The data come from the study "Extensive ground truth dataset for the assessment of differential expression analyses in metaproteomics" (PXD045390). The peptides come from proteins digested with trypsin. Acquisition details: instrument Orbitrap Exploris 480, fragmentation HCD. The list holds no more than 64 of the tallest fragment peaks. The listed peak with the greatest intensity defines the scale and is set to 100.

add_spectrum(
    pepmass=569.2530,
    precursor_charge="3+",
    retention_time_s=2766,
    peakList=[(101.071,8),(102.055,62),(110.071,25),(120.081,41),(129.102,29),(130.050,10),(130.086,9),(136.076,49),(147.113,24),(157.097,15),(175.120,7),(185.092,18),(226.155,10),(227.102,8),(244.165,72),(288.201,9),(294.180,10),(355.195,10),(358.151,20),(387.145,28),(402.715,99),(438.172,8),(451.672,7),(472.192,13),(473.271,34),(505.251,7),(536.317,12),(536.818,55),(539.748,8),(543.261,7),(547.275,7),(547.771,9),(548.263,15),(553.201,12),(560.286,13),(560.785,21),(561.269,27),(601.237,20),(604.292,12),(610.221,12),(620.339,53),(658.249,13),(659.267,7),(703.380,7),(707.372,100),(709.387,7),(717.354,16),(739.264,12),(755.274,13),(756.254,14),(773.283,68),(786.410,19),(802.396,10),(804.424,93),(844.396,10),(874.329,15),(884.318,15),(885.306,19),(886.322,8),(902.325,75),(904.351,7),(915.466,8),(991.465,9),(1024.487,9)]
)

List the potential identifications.
YGHNEGDEPSFTQPK (very strong)

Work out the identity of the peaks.
immonium Q	101.071
immonium E	102.055
immonium H	110.071
immonium F	120.081
y1-H2O+	129.102
y1-NH3+	130.086
immonium Y	136.076
y1+	147.113
PS-CO internal	157.097
PS internal	185.092
y2-H2O+	226.155
EP internal	227.102
y2+	244.165
y3-NH3+	355.195
b3+	358.151
b7++	387.145
y7++	402.715
GHNE internal	438.172
b4+	472.192
y4+	473.271
PSFTQ internal	561.269
b5+	601.237
y5+	620.339
y6+	707.372
b7-H2O+	755.274
b7-NH3+	756.254
b7+	773.283
y7-H2O+	786.410
y7+	804.424
a8+	874.329
b8-H2O+	884.318
b8-NH3+	885.306
b8+	902.325

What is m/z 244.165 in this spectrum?
You are looking at y2+ at m/z 244.165, which corresponds to the last 2 residues (PK), charge 1+.

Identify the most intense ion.
The ion at m/z 707.372 is y6+, corresponding to the last 6 residues (SFTQPK), charge 1+.

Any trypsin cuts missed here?
Zero.